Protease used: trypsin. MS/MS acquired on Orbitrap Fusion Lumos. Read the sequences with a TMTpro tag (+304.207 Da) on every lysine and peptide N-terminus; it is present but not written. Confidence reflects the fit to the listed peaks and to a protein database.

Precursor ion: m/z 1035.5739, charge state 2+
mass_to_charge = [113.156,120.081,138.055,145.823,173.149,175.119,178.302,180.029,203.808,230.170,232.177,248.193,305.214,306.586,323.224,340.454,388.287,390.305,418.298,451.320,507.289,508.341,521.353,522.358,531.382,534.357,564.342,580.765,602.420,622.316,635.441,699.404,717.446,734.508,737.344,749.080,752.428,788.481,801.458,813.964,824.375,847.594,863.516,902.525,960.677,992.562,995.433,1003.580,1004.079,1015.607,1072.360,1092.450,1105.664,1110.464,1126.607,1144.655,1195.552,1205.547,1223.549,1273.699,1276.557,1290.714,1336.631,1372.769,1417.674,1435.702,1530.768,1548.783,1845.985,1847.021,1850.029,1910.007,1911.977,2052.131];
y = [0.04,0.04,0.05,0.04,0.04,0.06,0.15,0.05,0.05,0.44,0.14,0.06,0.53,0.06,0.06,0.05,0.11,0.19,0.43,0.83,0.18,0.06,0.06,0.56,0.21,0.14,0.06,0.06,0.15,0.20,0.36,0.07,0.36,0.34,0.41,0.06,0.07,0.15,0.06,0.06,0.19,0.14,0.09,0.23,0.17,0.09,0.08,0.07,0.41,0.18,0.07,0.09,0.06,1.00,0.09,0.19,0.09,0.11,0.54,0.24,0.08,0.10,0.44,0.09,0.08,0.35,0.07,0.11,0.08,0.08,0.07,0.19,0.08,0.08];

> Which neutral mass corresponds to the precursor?
The neutral mass is 2069.133 Da, from (m/z − 1.00728) × 2.

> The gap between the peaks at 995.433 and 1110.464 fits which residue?
They sit 115.031 apart, and that matches aspartate (D) (residue mass 115.027).

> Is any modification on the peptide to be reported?
Yes, list oxidation on W1.

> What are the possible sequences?
W[Oxidation]DDSGNDIIVLAK
Assignment confidence: 90%

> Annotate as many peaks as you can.
305.214 whole tag | 451.320 y1 | 507.289 b1 | 522.358 y2 | 622.316 b2 | 635.441 y3 | 734.508 y4 | 737.344 b3 | 824.375 b4 | 847.594 y5 | 960.677 y6 | 995.433 b6 | 1092.450 b7-18 | 1110.464 b7 | 1195.552 a8 | 1205.547 b8-18 | 1223.549 b8 | 1336.631 b9 | 1435.702 b10 | 1530.768 b11-18 | 1548.783 b11